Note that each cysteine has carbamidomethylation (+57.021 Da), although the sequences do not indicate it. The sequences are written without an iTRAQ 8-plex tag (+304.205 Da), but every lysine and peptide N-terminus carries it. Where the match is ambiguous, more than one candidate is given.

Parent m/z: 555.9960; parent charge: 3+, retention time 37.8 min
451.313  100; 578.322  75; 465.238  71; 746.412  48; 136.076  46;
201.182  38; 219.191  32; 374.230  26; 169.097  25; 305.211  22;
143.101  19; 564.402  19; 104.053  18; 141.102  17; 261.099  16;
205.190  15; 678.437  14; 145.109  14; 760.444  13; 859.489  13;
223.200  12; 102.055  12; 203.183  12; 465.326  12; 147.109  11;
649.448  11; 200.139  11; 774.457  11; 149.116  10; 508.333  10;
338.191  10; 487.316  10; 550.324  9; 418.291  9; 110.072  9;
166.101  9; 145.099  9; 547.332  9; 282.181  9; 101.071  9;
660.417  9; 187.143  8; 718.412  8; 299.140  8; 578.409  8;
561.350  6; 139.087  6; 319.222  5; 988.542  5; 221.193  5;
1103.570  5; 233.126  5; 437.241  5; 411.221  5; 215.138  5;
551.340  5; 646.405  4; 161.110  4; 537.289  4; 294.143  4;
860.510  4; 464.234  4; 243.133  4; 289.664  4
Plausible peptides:
- CIPALENIK: 0.99
Modifications: only the fixed ones
Theoretical neutral mass: 1664.9745 Da
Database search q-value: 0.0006
Protein match: 60 kDa heat shock protein, mitochondrial (hsp60, E7D7N6)
Taxon: Ctenopharyngodon idella
Neutral mass: 1664.966 Da
Assignments:
451.313  100 [y1]; 578.322  75 [b2]; 465.238  71 [b1]; 746.412  48 [b4]; 136.076  46 [none];
201.182  38 [none]; 219.191  32 [none]; 374.230  26 [none]; 169.097  25 [none]; 305.211  22 [whole tag];
143.101  19 [none]; 564.402  19 [y2]; 104.053  18 [none]; 141.102  17 [none]; 261.099  16 [none];
205.190  15 [none]; 678.437  14 [y3]; 145.109  14 [none]; 760.444  13 [none]; 859.489  13 [b5];
223.200  12 [none]; 102.055  12 [immonium E]; 203.183  12 [none]; 465.326  12 [none]; 147.109  11 [none];
649.448  11 [none]; 200.139  11 [none]; 774.457  11 [none]; 149.116  10 [none]; 508.333  10 [none];
338.191  10 [none]; 487.316  10 [none]; 550.324  9 [precursor-NH3(3+)]; 418.291  9 [none]; 110.072  9 [none];
166.101  9 [none]; 145.099  9 [none]; 547.332  9 [none]; 282.181  9 [int(IPA)]; 101.071  9 [none];
660.417  9 [none]; 187.143  8 [none]; 718.412  8 [a4]; 299.140  8 [none]; 578.409  8 [none];
561.350  6 [none]; 139.087  6 [none]; 319.222  5 [none]; 988.542  5 [b6]; 221.193  5 [none];
1103.570  5 [none]; 233.126  5 [none]; 437.241  5 [a1]; 411.221  5 [int(PALE)]; 215.138  5 [none];
551.340  5 [none]; 646.405  4 [none]; 161.110  4 [none]; 537.289  4 [none]; 294.143  4 [none];
860.510  4 [none]; 464.234  4 [none]; 243.133  4 [none]; 289.664  4 [none]

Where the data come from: Digestion: trypsin. Data acquired on Q Exactive.